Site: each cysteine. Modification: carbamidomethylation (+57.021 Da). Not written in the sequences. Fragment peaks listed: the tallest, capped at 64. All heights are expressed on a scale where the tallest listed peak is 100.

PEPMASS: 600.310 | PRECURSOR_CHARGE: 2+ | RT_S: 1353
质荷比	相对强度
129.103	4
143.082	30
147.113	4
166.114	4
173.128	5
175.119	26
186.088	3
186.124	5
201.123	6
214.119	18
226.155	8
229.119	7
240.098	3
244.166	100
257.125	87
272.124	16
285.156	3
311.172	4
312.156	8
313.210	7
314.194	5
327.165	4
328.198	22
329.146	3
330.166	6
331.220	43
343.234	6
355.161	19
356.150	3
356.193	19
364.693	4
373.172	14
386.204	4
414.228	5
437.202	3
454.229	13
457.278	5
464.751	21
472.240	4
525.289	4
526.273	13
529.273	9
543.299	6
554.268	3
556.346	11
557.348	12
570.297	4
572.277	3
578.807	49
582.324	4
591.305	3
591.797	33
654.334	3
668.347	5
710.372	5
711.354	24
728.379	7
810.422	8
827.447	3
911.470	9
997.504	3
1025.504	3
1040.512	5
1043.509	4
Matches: {"[+43.0058]-VETVGQPDRR": "near certain, 99%"}
PTMs: carbamylation on the N-terminus | Chemical formula: C48H82N18O18 | Calculated monoisotopic mass: 1198.6054 Da | Source protein: Cytokine receptor-like factor 3 (CRLF3, Q8IUI8) | Location: 321-330
Peak identities: 143.082 [b1] | 173.128 [TV-CO internal] | 175.119 [y1] | 186.088 [GQ internal] | 201.123 [TV internal] | 272.124 [b2] | 285.156 [VGQ internal] | 312.156 [ETV-H2O internal] | 313.210 [y2-H2O] | 314.194 [y2-NH3] | 330.166 [ETV internal] | 331.220 [y2] | 355.161 [b3-H2O] | 364.693 [y6++] | 373.172 [b3] | 386.204 [TVGQ internal] | 414.228 [y7++] | 454.229 [b4-H2O] | 464.751 [y8++] | 472.240 [b4] | 525.289 [y4-H2O] | 526.273 [y4-NH3] | 529.273 [y9++] | 543.299 [y4] | 591.305 [p-H2O++] | 591.797 [p-NH3++] | 654.334 [y5-NH3] | 710.372 [y6-H2O] | 711.354 [y6-NH3] | 728.379 [y6] | 810.422 [y7-NH3] | 827.447 [y7] | 911.470 [y8-NH3] | 997.504 [a9] | 1025.504 [b9] | 1040.512 [y9-NH3]

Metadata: The origin of the sample is Homo sapiens. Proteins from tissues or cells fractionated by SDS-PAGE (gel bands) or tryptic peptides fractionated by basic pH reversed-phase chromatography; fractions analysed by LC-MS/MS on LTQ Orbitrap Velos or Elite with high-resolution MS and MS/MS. Sample details: clinical group: histologically normal; time: adult; material: CD4+ T cells; extract: basic reversed-phase peptide fractionation; method: basic reversed-phase fractionation, LTQ Orbitrap Elite; fraction: 10. Protein cleavage by trypsin. Fragmentation was done with HCD.